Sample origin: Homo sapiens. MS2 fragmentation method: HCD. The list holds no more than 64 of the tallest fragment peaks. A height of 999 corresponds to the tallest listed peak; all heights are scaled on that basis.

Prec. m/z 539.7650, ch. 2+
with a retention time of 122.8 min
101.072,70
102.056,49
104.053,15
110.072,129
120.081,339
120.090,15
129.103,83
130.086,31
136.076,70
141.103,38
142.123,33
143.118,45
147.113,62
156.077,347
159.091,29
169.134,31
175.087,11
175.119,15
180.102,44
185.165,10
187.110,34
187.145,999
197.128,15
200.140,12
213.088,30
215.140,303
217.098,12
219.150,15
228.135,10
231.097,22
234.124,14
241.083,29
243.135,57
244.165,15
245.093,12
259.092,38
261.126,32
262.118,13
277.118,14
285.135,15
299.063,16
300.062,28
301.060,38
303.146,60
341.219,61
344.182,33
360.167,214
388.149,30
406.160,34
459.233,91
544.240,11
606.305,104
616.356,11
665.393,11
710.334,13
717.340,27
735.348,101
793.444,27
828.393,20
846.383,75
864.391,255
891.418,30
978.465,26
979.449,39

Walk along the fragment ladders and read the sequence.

A neutral mass of 1077.515 Da follows from the precursor at m/z 539.7650 with charge 2+.

From the C-terminus, the y series, with water plus one proton (19.018) as its origin:
y1 156.077: +137.059 = H
y2 303.146: +147.069 = F
y3 360.167: +57.021 = G
y4 459.233: +99.066 = V
y5 606.305: +147.072 = F
y6 735.348: +129.043 = E
y7 864.391: +129.043 = E
Whole peptide (MH+) minus the last y ion: 214.13 = a gap (could be L/I + T, in either order)

b ladder (N-terminus first), start = proton (1.007):
b2 215.140: +214.133 = a gap (could be L/I + T, in either order)
b3 344.182: +129.042 = E

From these steps alone: {214.133}EEFVGFH.

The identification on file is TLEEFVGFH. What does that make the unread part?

214.133 = TL (calculated 214.132)
Total: 1077.513 Da calculated, 1077.515 Da from the precursor.

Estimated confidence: near certain, 99%
Fragment ions:
156.077 y1 +H
303.146 y2 +F
360.167 y3 +G
459.233 y4 +V
606.305 y5 +F
735.348 y6 +E
864.391 y7 +E
215.140 b2 +TL
344.182 b3 +E
285.135 y2-H2O
717.340 y6-H2O
846.383 y7-H2O
197.128 b2-H2O
187.145 a2
231.097 internal EE-CO
241.083 internal EE-H2O
243.135 internal LE
259.092 internal EE
277.118 internal EF
388.149 internal EEF-H2O
406.160 internal EEF
102.056 Imm-E
110.072 Imm-H
120.081 Imm-F